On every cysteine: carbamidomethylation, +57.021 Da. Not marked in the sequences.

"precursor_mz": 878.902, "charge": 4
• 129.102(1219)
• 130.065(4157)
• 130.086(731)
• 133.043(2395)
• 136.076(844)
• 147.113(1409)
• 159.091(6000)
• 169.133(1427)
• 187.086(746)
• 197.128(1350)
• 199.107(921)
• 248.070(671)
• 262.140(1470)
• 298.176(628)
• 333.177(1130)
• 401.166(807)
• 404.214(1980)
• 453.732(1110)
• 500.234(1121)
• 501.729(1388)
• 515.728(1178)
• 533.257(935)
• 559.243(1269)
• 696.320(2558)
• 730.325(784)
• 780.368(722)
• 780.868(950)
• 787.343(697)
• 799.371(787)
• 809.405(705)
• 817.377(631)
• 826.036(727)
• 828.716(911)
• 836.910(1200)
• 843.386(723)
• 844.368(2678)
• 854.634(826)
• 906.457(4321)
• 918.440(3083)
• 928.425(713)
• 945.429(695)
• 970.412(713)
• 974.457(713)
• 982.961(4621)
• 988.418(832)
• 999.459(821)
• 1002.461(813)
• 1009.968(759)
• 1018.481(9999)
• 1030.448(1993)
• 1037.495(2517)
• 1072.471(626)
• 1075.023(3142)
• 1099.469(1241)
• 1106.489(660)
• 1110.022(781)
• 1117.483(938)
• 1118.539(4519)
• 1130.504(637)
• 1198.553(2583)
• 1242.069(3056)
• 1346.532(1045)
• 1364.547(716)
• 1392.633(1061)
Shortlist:
1. VPTSN[+0.9840]TEGGWSCSLAEYIRHNDMPIYEAADK - 80%
2. PVTSN[+0.9840]TEGGWSCSLAEYIRHNDMPIYEAADK - 15%
Neutral mass: 3511.579 Da
Peak assignments for the leading candidate: y1 = 147.113; y2 = 262.140; y3 = 333.177; y4 = 404.214; y5 = 533.257; y6 = 696.320; y7 = 809.405; y8 = 906.457; y8^2 = 453.732; y9 = 1037.495; y13^2 = 780.368; y14^2 = 836.910; y15^2 = 918.440; y16^2 = 982.961; y17^2 = 1018.481; y18^2 = 1075.023; y19^2 = 1118.539; y20^2 = 1198.553; y20^3 = 799.371; y21^2 = 1242.069; y24^3 = 928.425; y28^3 = 1072.471; b2 = 197.128; b3 = 298.176; b5 = 500.234; b7 = 730.325; b8 = 787.343; b9 = 844.368; b10 = 1030.448; b11 = 1117.483; b13 = 1364.547; b22^3 = 826.036; y1-H2O = 129.102; y1-NH3 = 130.086; y16-NH3^2 = 974.457; y17-NH3^2 = 1009.968; y19-NH3^2 = 1110.022; b11-H2O = 1099.469; b13-H2O = 1346.532; a2 = 169.133; int(PT) = 199.107; int(SC) = 248.070; int(PTSN[+0.9840]) = 401.166; imm. C(cam) = 133.043; imm. Y = 136.076; imm. W = 159.091; y13^2+i = 780.868

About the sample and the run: The digestion used trypsin. These are HCD spectra acquired on Orbitrap Exploris 480.